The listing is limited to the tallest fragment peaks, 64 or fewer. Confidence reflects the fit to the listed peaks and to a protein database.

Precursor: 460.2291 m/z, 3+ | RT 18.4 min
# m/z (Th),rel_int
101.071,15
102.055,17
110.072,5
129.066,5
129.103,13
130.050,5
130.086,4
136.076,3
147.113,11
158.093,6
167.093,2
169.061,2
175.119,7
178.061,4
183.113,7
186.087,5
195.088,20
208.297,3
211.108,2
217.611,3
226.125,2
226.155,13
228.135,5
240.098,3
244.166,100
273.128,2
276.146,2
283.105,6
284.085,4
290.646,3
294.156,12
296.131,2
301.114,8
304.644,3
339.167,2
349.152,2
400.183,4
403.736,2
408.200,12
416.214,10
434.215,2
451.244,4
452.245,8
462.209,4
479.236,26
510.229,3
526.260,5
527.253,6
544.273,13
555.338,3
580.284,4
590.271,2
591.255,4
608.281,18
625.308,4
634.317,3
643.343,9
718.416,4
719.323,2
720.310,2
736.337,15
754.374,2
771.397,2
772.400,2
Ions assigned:
m/z 147.113: y1 +K
m/z 244.166: y2 +P
m/z 416.214: y4 +GD
m/z 544.273: y5 +Q
m/z 643.343: y6 +V
m/z 771.397: y7 +Q
m/z 195.088: b2 +GH
m/z 294.156: b3 +V
m/z 408.200: b4 +N
m/z 479.236: b5 +A
m/z 608.281: b6 +E
m/z 304.644: b6++
m/z 736.337: b7 +Q
m/z 129.103: y1-H2O
m/z 130.086: y1-NH3
m/z 226.155: y2-H2O
m/z 526.260: y5-H2O
m/z 754.374: y7-NH3
m/z 276.146: b3-H2O
m/z 462.209: b5-NH3
m/z 590.271: b6-H2O
m/z 591.255: b6-NH3
m/z 296.131: b6-NH3++
m/z 167.093: a2
m/z 451.244: a5
m/z 580.284: a6
m/z 158.093: NA-CO internal
m/z 186.087: NA internal
m/z 228.135: QV internal
m/z 301.114: QGD internal
m/z 400.183: VQGD internal
m/z 101.071: immonium Q
m/z 102.055: immonium E
m/z 110.072: immonium H
ID: GHVNAEQVQGDPK, probability 99%
PTMs: none; Calculated mass: 1377.6637 Da; Residues whose order the peaks leave open: G1-H2, G10-D11

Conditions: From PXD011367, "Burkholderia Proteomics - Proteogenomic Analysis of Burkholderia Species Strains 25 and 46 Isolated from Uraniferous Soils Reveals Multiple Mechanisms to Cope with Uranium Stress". The sample comes from Burkholderia sp. H5.7(2011). The peptides come from proteins digested with trypsin. Instrument for these spectra: Q Exactive.